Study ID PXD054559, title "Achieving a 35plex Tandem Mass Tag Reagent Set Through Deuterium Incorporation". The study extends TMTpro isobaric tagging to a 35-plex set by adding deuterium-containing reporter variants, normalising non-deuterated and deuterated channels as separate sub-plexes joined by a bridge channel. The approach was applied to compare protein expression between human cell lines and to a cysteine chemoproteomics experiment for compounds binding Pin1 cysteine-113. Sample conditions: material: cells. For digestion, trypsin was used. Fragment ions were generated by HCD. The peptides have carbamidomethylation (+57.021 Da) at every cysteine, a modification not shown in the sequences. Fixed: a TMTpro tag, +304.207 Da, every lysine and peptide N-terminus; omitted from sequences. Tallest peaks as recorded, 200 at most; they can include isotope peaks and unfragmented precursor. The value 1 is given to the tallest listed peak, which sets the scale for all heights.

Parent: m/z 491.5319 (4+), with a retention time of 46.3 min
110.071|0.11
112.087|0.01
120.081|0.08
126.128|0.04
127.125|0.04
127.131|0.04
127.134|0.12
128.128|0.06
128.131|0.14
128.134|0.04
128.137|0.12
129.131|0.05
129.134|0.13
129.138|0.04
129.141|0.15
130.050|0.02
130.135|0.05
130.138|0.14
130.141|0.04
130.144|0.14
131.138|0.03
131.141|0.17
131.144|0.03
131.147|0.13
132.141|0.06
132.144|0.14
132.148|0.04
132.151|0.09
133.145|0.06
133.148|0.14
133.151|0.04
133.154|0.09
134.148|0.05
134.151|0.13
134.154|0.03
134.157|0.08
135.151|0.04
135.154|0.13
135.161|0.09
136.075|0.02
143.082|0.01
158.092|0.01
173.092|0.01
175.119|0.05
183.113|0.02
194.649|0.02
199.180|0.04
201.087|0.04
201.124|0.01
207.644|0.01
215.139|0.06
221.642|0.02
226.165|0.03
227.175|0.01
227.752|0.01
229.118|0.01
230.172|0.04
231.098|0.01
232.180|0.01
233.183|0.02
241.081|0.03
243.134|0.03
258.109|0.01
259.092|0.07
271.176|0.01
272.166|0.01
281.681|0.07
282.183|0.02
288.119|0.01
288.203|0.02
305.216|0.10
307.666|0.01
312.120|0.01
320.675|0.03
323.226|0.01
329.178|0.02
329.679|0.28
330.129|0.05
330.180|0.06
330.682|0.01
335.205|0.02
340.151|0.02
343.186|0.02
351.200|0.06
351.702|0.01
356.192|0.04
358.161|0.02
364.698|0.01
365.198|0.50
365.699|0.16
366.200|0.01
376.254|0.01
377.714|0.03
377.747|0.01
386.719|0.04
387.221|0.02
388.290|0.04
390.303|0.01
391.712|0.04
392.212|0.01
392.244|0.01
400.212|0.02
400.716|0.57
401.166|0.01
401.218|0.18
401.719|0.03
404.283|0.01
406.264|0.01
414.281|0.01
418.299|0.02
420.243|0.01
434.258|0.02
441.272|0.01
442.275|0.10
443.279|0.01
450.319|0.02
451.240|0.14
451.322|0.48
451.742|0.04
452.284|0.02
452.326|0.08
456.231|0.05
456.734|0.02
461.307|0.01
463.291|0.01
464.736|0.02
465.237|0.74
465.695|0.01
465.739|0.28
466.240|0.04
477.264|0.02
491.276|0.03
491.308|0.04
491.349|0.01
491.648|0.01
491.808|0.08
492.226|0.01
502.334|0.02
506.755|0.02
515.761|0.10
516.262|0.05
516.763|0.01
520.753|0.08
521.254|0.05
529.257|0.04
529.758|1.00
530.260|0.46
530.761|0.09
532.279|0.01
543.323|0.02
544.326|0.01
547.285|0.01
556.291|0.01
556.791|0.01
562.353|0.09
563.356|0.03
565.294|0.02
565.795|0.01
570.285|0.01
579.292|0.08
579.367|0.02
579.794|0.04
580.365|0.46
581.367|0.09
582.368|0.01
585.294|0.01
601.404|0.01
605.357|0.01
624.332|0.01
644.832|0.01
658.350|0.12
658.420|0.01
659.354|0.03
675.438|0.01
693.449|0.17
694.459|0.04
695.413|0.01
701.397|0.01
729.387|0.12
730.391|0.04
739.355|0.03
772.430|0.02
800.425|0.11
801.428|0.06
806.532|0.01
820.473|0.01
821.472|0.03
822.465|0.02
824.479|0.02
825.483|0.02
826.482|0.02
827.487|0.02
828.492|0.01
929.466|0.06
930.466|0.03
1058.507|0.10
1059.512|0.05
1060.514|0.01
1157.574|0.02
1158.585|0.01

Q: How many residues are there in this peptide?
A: A total of 12 residues.

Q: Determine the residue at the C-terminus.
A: Lysine, written K.

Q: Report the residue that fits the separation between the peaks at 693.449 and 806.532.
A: The step is 113.083; leucine or isoleucine (L/I) has residue mass 113.084 and matches it.

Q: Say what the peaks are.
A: [(110.071, "immonium H"), (126.128, "tag reporter"), (127.125, "tag reporter"), (127.131, "tag reporter"), (127.134, "tag reporter"), (128.128, "tag reporter"), (128.131, "tag reporter"), (128.134, "tag reporter"), (128.137, "tag reporter"), (129.131, "tag reporter"), (129.134, "tag reporter"), (129.138, "tag reporter"), (129.141, "tag reporter"), (130.135, "tag reporter"), (130.138, "tag reporter"), (130.141, "tag reporter"), (130.144, "tag reporter"), (131.138, "tag reporter"), (131.141, "tag reporter"), (131.144, "tag reporter"), (131.147, "tag reporter"), (132.141, "tag reporter"), (132.144, "tag reporter"), (132.148, "tag reporter"), (132.151, "tag reporter"), (133.145, "tag reporter"), (133.148, "tag reporter"), (133.151, "tag reporter"), (133.154, "tag reporter"), (134.148, "tag reporter"), (134.151, "tag reporter"), (134.154, "tag reporter"), (134.157, "tag reporter"), (135.151, "tag reporter"), (135.154, "tag reporter"), (135.161, "tag reporter"), (143.082, "internal AA"), (173.092, "internal AE-CO"), (199.180, "internal LL-CO"), (201.087, "internal AE"), (201.124, "internal EV-CO"), (215.139, "internal LE-CO"), (221.642, "b1 2+"), (226.165, "y1 2+"), (227.175, "internal LL"), (229.118, "internal EV"), (231.098, "internal EE-CO"), (241.081, "internal EE-H2O"), (243.134, "internal LE"), (258.109, "internal DAA"), (259.092, "internal EE"), (272.166, "b2 2+"), (281.681, "y2-H2O 2+"), (282.183, "y2-H2O 2+ iso1"), (288.119, "internal TDA"), (305.216, "tag ion"), (312.120, "internal AEE-H2O"), (320.675, "b3-H2O 2+"), (329.679, "b3 2+"), (330.129, "internal AEE"), (330.180, "b3 2+ iso1"), (330.682, "b3 2+ iso2"), (340.151, "internal EEV-H2O"), (356.192, "b4-H2O 2+"), (358.161, "internal EEV"), (365.198, "b4 2+"), (365.699, "b4 2+ iso1"), (366.200, "b4 2+ iso2"), (391.712, "b5-H2O 2+"), (392.212, "b5-H2O 2+ iso1"), (400.716, "b5 2+"), (401.166, "internal AAEE"), (401.218, "b5 2+ iso1"), (401.719, "b5 2+ iso2"), (414.281, "a1"), (442.275, "b1"), (443.279, "b1 iso1"), (451.322, "y1"), (452.326, "y1 iso1"), (456.231, "b6-H2O 2+"), (456.734, "b6-H2O 2+ iso1"), (465.237, "b6 2+"), (465.739, "b6 2+ iso1"), (466.240, "b6 2+ iso2"), (520.753, "b7-H2O 2+"), (521.254, "b7-H2O 2+ iso1"), (529.758, "b7 2+"), (530.260, "b7 2+ iso1"), (530.761, "b7 2+ iso2"), (543.323, "b2"), (544.326, "b2 iso1"), (562.353, "y2-H2O"), (563.356, "y2-H2O iso1"), (570.285, "b8-H2O 2+"), (579.292, "b8 2+"), (579.794, "b8 2+ iso1"), (580.365, "y2"), (581.367, "y2 iso1"), (582.368, "y2 iso2"), (658.350, "b3"), (659.354, "b3 iso1"), (675.438, "y3-H2O"), (693.449, "y3"), (694.459, "y3 iso1"), (701.397, "a4"), (729.387, "b4"), (730.391, "b4 iso1"), (772.430, "a5"), (800.425, "b5"), (801.428, "b5 iso1"), (806.532, "y4"), (929.466, "b6"), (930.466, "b6 iso1"), (1058.507, "b7"), (1059.512, "b7 iso1"), (1060.514, "b7 iso2"), (1157.574, "b8"), (1158.585, "b8 iso1")]

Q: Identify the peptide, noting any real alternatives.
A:
1. HTDAAEEVLLEK (0.99)

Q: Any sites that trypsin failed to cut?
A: None were missed.

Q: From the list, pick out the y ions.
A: y1, y2, y3 and y4.

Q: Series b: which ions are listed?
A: b1, b2, b3, b4, b5, b6, b7 and b8.

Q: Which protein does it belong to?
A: 3-hydroxyisobutyryl-CoA hydrolase, mitochondrial (HIBCH, Q6NVY1), residues 31 to 42.